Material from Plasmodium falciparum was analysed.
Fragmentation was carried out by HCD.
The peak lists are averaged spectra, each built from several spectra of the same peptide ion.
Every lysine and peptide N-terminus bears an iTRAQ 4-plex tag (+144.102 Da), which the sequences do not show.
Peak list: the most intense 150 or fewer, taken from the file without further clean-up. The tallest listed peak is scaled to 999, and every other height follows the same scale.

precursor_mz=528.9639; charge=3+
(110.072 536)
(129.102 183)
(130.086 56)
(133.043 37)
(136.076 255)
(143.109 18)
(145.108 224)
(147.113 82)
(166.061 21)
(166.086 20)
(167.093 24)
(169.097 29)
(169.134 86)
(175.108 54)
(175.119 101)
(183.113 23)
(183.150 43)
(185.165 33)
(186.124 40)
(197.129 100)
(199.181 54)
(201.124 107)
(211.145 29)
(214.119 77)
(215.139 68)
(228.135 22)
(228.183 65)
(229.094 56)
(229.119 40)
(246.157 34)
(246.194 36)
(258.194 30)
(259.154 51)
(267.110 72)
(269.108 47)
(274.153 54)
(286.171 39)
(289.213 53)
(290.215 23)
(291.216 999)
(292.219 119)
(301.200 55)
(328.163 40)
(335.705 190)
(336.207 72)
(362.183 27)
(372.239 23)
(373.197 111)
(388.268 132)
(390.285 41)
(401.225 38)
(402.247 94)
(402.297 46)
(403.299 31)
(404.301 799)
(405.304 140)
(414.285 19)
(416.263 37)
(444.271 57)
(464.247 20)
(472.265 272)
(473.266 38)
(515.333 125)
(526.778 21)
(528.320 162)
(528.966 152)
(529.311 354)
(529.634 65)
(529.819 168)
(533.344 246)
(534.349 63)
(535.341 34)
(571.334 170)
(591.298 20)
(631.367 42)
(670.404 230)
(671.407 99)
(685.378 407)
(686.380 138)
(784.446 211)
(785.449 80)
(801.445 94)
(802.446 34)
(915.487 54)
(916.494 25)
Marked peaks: 291.216 [y1 +K] | 404.301 [y2 +L] | 533.344 [y3 +E] | 670.404 [y4 +H] | 335.705 [y4++] | 801.445 [y5 +M] | 401.225 [y5++] | 259.154 [b1 +N] | 373.197 [b2 +N] | 472.265 [b3 +V] | 571.334 [b4 +V] | 685.378 [b5 +N] | 784.446 [b6 +V] | 915.487 [b7 +M] | 526.778 [b8++ +H] | 591.298 [b9++ +E] | 515.333 [y3-H2O] | 444.271 [a3] | 528.966 [prec+++] | 186.124 [internal-NV-CO] | 214.119 [internal-NV] | 267.110 [internal-HE] | 269.108 [internal-MH] | 110.072 [H immonium] | 145.108 [whole tag] | 292.219 [y1 isotope] | 336.207 [y4++ isotope] | 405.304 [y2 isotope] | 473.266 [b3 isotope] | 534.349 [y3 isotope] | 671.407 [y4 isotope] | 686.380 [b5 isotope] | 785.449 [b6 isotope] | 802.446 [y5 isotope] | 916.494 [b7 isotope]
First choice: NNVVNVMHELK - almost certain
Modifications: only the fixed ones
Elemental formula: C63[13C]6H117N19[15N]2O19S
Theoretical neutral mass: 1583.8697 Da
Share of listed intensity explained: 65%
Order not shown by the fragments: none